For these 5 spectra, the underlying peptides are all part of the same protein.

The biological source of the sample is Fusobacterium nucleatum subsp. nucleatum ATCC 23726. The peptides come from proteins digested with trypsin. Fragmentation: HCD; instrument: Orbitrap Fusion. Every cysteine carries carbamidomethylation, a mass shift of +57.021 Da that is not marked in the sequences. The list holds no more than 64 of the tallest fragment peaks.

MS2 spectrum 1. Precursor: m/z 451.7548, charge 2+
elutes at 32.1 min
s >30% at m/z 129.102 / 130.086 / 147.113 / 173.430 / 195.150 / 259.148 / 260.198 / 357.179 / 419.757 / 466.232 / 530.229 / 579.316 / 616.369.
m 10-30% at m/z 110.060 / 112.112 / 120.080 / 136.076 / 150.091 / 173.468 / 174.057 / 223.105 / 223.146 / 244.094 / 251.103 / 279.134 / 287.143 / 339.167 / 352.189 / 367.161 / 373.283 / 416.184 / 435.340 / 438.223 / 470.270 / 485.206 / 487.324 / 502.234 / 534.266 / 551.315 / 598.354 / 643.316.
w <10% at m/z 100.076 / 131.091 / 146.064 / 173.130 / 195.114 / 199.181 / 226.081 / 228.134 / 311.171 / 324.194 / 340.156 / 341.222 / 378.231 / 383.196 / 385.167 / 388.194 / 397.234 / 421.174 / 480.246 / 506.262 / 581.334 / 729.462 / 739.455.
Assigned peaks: y1-H2O at 129.102, y1-NH3 at 130.086, y1-NH3 iso1 at 131.091, a1 at 146.064, y1 at 147.113, b1 at 174.057, a2 at 259.148, y2 at 260.198, b2 at 287.143, internal-LEN-H2O at 339.167, internal-LEN at 357.179, y3 at 373.283, a3 at 388.194, b3 at 416.184, y4 at 487.324, a4 at 502.234, b4 at 530.229, y5-H2O at 598.354, y5 at 616.369, b5 at 643.316, y6 at 729.462
Proposed sequence: (+42.01)-MLENLIK
P(correct): 99%

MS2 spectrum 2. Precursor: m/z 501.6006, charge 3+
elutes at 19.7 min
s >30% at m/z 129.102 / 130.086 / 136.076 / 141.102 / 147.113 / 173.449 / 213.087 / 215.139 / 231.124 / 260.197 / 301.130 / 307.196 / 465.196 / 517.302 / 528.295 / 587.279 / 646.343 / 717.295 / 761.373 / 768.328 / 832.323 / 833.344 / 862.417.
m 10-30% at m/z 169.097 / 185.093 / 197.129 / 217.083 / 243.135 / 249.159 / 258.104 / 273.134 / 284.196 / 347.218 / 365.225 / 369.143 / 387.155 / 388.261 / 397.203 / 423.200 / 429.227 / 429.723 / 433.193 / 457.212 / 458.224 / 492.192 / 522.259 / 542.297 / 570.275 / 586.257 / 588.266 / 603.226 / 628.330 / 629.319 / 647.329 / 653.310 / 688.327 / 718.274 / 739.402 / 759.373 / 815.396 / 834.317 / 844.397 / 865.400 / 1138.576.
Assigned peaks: y1-H2O at 129.102, y1-NH3 at 130.086, imm Y at 136.076, y1 at 147.113, y2 at 260.197, b3-H2O at 347.218, b3 at 365.225, internal-EEQ-H2O at 369.143, internal-EEQ at 387.155, y3 at 388.261, y7-NH3++ at 423.200, b7++ at 429.227, y4 at 517.302, b4 at 528.295, y5-H2O at 628.330, y5-NH3 at 629.319, y5 at 646.343, y6 at 761.373, y7-H2O at 844.397, y7 at 862.417, y9 at 1138.576
Proposed sequence: VKHYITDEEQLK
P(correct): 99%

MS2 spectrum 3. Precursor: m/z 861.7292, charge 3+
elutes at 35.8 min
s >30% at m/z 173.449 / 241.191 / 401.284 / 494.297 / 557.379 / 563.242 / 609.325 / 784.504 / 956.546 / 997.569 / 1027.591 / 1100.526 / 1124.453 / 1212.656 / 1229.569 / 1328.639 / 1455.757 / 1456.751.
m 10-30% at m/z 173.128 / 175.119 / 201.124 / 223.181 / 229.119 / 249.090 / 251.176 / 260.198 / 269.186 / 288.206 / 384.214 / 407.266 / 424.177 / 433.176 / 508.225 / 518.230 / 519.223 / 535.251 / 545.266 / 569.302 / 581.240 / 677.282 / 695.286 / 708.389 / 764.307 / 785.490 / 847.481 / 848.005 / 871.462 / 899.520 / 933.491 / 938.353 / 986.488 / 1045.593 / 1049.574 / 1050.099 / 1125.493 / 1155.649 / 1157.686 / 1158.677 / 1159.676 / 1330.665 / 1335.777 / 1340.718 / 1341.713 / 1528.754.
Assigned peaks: b2 at 249.090, y2 at 260.198, y3 at 407.266, y4 at 494.297, b6 at 581.240, y5 at 609.325, b8 at 695.286, y6 at 708.389, y7 at 871.462, b10-H2O at 938.353, y8 at 986.488, y9 at 1100.526, b12-H2O at 1124.453, y10 at 1229.569, y11 at 1328.639, y13 at 1528.754
Proposed sequence: M(+15.99)TGAGFGGCTVSIVENDYVDSFIK
P(correct): 99%

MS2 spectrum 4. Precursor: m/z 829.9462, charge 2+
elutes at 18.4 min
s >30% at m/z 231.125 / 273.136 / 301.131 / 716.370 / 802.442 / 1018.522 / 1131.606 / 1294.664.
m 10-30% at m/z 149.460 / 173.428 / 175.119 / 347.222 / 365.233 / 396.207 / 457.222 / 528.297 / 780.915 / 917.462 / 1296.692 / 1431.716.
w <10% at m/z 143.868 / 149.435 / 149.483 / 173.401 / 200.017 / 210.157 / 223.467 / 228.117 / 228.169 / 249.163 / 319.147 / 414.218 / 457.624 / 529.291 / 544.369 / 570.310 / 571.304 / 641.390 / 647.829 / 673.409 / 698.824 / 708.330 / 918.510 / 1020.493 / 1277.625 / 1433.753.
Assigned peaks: y1 at 175.119, b2-H2O at 210.157, b2 at 228.169, internal-HY-CO at 273.136, internal-HY at 301.131, b3-H2O at 347.222, b3 at 365.233, b4 at 528.297, b5 at 641.390, y10++ at 647.829, y5 at 673.409, y11++ at 716.370, y6 at 802.442, y7 at 917.462, y8 at 1018.522, y9 at 1131.606, y10-NH3 at 1277.625, y10 at 1294.664, y11 at 1431.716
Proposed sequence: VKHYITDEEQLKR
P(correct): 99%

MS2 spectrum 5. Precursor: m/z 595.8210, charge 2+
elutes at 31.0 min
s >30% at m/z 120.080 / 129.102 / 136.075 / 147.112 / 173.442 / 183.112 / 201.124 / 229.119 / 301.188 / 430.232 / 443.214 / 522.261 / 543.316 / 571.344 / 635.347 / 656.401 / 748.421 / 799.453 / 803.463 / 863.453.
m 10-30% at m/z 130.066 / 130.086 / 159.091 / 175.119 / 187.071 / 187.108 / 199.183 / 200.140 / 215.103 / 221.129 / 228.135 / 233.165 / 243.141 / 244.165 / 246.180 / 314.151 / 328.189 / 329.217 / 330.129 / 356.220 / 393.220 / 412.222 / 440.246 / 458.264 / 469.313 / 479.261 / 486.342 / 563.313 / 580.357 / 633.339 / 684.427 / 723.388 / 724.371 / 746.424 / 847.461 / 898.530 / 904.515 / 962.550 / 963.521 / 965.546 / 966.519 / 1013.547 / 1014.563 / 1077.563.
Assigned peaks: y1-H2O at 129.102, y1-NH3 at 130.086, y1 at 147.112, a2 at 201.124, b2 at 229.119, y2 at 246.180, b3 at 328.189, y3-CH4SO at 329.217, internal-DVD at 330.129, internal-IIE at 356.220, y3 at 393.220, b4 at 443.214, y4-CH4SO at 458.264, y4 at 522.261, y5-CH4SO at 571.344, y5 at 635.347, y6-CH4SO at 684.427, y6 at 748.421, y7-CH4SO at 799.453, y7 at 863.453, y8-CH4SO at 898.530, y9-CH4SO at 1013.547, y9 at 1077.563
Proposed sequence: LDVDIIEM(+15.99)VK
P(correct): 99%

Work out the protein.
Galactokinase (galK, Q8RHD0).

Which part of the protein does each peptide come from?
MLENLIK (1-7), LDVDIIEMVK (147-156), VKHYITDEEQLK (259-270), VKHYITDEEQLKR (259-271), MTGAGFGGCTVSIVENDYVDSFIK (337-360).

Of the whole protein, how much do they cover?
54 of 389 residues covered (14%).